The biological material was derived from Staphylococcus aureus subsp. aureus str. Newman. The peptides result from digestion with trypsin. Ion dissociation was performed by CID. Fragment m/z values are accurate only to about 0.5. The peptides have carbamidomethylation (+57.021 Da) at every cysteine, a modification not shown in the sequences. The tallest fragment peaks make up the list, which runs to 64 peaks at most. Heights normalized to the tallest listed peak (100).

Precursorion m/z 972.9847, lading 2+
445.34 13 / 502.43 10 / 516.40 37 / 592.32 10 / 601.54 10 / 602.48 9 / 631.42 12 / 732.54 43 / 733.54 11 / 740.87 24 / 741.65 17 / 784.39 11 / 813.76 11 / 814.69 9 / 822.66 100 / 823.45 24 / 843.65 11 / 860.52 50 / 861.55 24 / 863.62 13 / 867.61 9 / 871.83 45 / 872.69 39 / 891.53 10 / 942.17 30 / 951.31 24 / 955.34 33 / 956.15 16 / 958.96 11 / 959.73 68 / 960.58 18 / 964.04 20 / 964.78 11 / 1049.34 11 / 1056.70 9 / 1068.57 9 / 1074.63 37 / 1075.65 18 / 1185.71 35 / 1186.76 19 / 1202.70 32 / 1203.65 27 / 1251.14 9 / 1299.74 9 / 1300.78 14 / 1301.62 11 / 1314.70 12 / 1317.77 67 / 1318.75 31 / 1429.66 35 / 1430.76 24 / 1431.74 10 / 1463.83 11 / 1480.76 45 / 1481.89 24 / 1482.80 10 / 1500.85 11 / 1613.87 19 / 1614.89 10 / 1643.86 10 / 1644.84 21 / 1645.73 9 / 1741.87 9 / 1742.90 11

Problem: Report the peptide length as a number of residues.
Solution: The peptide has 17 residues.

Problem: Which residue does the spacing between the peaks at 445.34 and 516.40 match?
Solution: Observed 71.06, residue mass 71.04, matched to alanine (A).

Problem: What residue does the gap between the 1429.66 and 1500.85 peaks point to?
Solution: Observed 71.19, residue mass 71.04, matched to alanine (A).

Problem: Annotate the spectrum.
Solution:
ion	m/z
y4+	445.34
y5+	516.40
y6+	631.42
y7+	732.54
y8+	860.52
y9+	959.73
y10+	1074.63
y11+	1202.70
y12+	1317.77
y13+	1480.76
y13++	740.87
y14+	1643.86
y14++	822.66
y15+	1742.90
b11+	1314.70
b12+	1429.66
b13+	1500.85
b14+	1613.87
b15+	1741.87
y12-H2O+	1299.74
b9-NH3+	1068.57
y15++ or b15++	871.83
parent-H2O++	964.04
y7+ 13C	733.54
y8+ 13C	861.55
y9+ 13C	960.58
y10+ 13C	1075.65
y11+ 13C	1203.65
y12+ 13C	1318.75
b12+ 13C	1430.76
y13+ 13C	1481.89
b14+ 13C	1614.89

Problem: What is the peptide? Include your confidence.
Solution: {"TTVYYDQDVKTDALQGK": "99%"}

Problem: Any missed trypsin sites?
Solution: 1, namely after K10.

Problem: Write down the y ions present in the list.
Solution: y4, y5, y6, y7, y8, y9, y10, y11, y12, y13, y14 and y15.

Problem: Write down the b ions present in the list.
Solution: b11, b12, b13, b14 and b15.

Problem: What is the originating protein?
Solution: Ketol-acid reductoisomerase (NADP(+)) (ilvC, A6QIQ2), residues 2 to 18.